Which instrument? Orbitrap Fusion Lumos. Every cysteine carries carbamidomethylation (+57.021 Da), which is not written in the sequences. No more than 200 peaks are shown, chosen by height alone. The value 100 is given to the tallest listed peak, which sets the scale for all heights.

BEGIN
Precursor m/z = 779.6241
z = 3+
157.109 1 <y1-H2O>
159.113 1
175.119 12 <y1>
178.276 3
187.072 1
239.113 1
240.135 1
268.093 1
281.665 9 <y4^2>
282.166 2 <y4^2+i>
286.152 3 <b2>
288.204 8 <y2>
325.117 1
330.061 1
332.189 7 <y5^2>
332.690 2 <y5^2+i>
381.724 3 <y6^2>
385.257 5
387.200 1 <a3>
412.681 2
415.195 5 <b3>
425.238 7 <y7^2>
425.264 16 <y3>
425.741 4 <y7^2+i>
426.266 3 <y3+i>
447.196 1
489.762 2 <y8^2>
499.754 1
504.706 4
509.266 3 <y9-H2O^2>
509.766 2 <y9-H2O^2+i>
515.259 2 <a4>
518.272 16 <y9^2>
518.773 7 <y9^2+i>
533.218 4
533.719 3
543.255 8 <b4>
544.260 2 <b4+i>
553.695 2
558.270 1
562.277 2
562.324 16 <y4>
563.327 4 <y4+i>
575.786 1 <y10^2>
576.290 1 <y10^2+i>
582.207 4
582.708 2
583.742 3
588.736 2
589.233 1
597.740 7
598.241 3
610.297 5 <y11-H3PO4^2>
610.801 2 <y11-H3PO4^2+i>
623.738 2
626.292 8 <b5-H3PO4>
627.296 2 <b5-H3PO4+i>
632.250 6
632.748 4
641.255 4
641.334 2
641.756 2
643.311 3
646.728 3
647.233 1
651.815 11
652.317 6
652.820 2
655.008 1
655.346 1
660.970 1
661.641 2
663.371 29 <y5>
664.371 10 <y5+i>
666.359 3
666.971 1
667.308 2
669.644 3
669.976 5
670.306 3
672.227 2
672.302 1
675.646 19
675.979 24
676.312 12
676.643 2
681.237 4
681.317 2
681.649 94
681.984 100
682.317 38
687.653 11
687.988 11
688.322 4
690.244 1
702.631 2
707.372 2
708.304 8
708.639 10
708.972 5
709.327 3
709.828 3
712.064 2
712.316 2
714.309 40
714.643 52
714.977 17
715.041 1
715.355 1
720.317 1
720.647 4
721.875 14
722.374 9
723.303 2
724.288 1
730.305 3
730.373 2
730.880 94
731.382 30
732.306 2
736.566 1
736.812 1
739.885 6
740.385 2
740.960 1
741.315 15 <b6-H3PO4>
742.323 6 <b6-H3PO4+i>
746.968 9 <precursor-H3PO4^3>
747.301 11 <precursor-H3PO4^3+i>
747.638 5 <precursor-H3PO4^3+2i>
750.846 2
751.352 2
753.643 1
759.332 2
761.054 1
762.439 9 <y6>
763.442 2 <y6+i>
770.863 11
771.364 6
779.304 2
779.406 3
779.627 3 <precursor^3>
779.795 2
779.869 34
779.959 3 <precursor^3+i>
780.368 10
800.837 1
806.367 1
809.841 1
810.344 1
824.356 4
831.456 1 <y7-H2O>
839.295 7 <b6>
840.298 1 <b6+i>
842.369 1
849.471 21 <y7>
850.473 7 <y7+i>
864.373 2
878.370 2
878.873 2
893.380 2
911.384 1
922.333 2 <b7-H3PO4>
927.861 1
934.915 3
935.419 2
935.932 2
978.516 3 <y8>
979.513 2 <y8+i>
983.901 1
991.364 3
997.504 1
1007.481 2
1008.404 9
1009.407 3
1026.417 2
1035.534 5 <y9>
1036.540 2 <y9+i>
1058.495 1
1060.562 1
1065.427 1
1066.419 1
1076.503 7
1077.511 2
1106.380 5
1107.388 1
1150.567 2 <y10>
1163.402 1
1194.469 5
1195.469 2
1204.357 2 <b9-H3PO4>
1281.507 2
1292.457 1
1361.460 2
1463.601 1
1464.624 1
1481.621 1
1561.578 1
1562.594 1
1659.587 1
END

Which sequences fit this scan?
REEQT[Phospho]DT[Phospho]S[Phospho]DGESVTHHIR
Assignment confidence: 0.99
Also possible: none close

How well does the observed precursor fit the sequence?
From the calculated m/z, 779.6242, an error of -0.2 ppm follows.

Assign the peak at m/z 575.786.
m/z 575.786: y10^2, the last 10 residues (DGESVTHHIR), charge 2+.

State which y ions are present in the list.
y1, y2, y3, y4, y5, y6, y7, y8, y9 and y10.